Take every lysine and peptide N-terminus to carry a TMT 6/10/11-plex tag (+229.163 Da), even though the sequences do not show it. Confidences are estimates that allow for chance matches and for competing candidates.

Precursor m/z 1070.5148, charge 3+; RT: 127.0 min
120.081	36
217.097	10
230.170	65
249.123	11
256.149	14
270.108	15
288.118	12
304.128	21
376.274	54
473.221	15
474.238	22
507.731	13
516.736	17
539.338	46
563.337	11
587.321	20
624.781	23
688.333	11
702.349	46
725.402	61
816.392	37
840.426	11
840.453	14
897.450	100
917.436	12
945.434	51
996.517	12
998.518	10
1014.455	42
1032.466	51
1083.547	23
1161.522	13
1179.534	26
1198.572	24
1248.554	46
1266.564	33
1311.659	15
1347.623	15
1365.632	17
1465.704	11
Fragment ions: 376.274 [y1], 539.338 [y2], 725.402 [y4], 840.426 [y5], 897.450 [y6], 996.517 [y7], 1083.547 [y8], 1198.572 [y9], 1311.659 [y10], 474.238 [b2], 587.321 [b3], 702.349 [b4], 816.392 [b5], 945.434 [b6], 1032.466 [b7], 1179.534 [b8], 1266.564 [b9], 1365.632 [b10], 1014.455 [b7-H2O], 1161.522 [b8-H2O], 1248.554 [b9-H2O], 1347.623 [b10-H2O], 917.436 [a6], 249.123 [int TF], 270.108 [int GET-H2O], 288.118 [int GET], 120.081 [imm F], 230.170 [intact tag]
Ranking:
1. EDLDNESFSVVGETFIDSVGDGEYK (prob. 99%)
PTMs: only the fixed ones | Chemical formula: C135[13C]8H215N29[15N]2O52 | Monoisotopic mass: 3208.5341 Da | Intensity explained: 84% | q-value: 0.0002 | Observed mass: 3208.523 Da | Residues the ladder does not order: E1-D2, V11-F15, G22-E23

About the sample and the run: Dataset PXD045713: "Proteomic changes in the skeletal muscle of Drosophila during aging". Species sampled: Drosophila melanogaster. The sample: run type: fraction series; strain: w1118; material: thorax (skeletal muscle), male; mixed conditions: age 1 week and 8 weeks; fraction: 1. The digestion used trypsin. Acquisition details: instrument Orbitrap Fusion, fragmentation HCD.